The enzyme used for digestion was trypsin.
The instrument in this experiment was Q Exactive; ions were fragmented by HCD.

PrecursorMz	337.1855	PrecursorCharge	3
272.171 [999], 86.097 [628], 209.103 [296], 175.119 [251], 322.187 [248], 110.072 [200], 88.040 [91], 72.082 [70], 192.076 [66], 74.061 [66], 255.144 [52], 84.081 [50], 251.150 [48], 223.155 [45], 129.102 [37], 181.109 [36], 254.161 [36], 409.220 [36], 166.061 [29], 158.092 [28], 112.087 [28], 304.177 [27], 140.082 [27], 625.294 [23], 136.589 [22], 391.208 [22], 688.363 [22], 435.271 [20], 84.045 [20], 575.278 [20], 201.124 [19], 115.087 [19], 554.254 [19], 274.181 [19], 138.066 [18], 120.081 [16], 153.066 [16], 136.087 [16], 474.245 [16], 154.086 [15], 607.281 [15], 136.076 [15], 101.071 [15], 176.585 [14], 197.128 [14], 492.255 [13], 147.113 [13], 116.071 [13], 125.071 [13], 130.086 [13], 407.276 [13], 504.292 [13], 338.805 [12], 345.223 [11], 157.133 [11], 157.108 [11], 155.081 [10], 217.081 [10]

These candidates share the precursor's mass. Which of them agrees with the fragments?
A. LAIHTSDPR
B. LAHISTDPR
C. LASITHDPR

LAHISTDPR, choice B.

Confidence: 95%
Peak annotations:
- 74.061: immonium T
- 86.097: immonium L/I
- 88.040: immonium D
- 110.072: immonium H
- 112.087: immonium R-NH3
- 136.589: y2(2+)
- 157.108: y1-H2O
- 157.133: a2
- 158.092: y1-NH3
- 175.119: y1
- 181.109: AH-CO internal
- 201.124: IS internal
- 209.103: AH internal
- 217.081: TD internal
- 223.155: HI-CO internal
- 251.150: HI internal
- 254.161: y2-H2O
- 255.144: y2-NH3
- 272.171: y2
- 304.177: b3-H2O
- 322.187: b3
- 407.276: a4
- 409.220: AHIS internal
- 435.271: b4
- 504.292: b5-H2O
- 575.278: y5
- 688.363: y6